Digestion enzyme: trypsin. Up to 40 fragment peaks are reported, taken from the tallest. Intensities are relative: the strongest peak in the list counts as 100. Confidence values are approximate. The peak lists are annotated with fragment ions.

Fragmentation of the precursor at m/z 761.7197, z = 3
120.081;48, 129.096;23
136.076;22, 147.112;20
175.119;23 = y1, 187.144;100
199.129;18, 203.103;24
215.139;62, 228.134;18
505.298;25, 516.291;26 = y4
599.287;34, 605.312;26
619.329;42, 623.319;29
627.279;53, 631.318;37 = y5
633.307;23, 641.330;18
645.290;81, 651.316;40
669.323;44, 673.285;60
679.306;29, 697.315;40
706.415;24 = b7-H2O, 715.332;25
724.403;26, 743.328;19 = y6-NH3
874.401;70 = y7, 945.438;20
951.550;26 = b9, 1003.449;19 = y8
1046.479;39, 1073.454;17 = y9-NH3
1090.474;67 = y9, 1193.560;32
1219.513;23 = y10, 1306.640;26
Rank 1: APIIESILNLESENEDNNIR
Confidence in the match: 0.90
Modifications: none | Formula: C96H159N27O37 | Theoretical neutral mass: 2282.1390 Da | Mass error: -0.8 ppm | Share of listed intensity explained: 25% | Bond coverage: 8 of 19 | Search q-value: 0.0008 | Observed mass: 2282.137 Da | Order taken from the database: A1-N9, N14-E15, N17-I19